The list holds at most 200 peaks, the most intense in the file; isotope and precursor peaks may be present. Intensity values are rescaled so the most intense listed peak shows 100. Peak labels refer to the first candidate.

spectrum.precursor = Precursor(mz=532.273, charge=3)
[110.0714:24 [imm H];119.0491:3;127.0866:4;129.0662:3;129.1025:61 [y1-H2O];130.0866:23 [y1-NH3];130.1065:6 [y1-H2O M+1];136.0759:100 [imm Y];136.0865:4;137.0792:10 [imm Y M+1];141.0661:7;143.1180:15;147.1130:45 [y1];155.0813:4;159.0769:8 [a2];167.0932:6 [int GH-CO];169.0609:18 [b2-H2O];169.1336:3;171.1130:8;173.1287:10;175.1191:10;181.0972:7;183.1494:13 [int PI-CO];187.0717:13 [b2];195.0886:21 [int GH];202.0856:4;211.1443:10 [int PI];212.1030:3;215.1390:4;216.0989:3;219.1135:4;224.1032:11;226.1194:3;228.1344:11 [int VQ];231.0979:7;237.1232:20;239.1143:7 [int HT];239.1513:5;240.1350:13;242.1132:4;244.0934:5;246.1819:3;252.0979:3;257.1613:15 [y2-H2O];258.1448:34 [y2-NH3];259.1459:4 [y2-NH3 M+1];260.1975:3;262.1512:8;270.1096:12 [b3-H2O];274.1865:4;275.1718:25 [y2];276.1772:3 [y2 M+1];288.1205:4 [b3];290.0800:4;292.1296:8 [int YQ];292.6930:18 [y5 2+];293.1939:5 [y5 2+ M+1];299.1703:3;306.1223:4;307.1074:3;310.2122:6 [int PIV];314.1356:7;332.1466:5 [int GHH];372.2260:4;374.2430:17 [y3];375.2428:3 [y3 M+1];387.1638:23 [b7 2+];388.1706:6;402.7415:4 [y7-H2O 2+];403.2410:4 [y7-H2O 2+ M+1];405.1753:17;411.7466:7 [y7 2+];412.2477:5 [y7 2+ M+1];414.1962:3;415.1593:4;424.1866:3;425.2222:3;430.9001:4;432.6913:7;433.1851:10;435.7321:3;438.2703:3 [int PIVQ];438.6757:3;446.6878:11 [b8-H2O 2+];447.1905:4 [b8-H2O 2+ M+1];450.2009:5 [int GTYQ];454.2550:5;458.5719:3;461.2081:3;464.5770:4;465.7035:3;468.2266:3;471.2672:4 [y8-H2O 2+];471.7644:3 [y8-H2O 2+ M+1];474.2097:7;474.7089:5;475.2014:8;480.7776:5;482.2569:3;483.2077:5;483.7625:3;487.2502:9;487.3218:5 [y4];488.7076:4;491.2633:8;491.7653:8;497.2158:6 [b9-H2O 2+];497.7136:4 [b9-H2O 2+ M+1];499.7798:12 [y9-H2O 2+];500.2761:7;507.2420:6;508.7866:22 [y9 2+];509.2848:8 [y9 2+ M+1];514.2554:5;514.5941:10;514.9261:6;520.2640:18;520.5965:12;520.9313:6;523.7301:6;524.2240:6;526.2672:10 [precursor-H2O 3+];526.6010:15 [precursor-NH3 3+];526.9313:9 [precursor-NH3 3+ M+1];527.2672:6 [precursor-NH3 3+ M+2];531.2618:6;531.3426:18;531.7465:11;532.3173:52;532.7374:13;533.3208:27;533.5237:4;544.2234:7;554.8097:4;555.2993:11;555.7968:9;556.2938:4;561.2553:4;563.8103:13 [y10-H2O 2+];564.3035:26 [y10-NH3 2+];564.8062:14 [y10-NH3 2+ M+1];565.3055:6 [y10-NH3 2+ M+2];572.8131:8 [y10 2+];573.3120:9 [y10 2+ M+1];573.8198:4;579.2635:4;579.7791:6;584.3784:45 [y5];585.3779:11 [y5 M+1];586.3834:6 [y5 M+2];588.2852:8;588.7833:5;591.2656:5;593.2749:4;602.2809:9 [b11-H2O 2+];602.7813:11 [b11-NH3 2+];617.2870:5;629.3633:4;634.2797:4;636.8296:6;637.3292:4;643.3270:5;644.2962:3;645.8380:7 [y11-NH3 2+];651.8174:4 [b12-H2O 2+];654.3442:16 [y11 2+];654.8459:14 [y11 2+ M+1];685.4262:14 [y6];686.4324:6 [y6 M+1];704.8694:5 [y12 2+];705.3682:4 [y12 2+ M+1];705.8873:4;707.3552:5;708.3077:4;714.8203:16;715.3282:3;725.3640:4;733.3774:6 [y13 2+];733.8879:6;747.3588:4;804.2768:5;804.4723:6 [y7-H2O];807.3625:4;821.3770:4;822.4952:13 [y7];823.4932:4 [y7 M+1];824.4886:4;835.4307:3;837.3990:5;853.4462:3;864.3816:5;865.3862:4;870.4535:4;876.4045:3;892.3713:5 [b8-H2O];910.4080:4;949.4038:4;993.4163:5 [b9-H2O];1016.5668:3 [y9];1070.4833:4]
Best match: EGTYQGHHTPIVQK
Assignment confidence: 99%
Next best: none
Calculated mass: 1593.7900 Da
Intensity explained: 55%
Bonds covered: 12 of 13
Neutral mass: 1593.797 Da
Order taken from the database: G6-H7

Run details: Derived from Mus musculus. Experimental condition: material: brain tryptic digest; dose: 100 ng peptide injected. Digestion of the proteins employed trypsin. The instrument in this experiment was Q Exactive; ions were fragmented by HCD.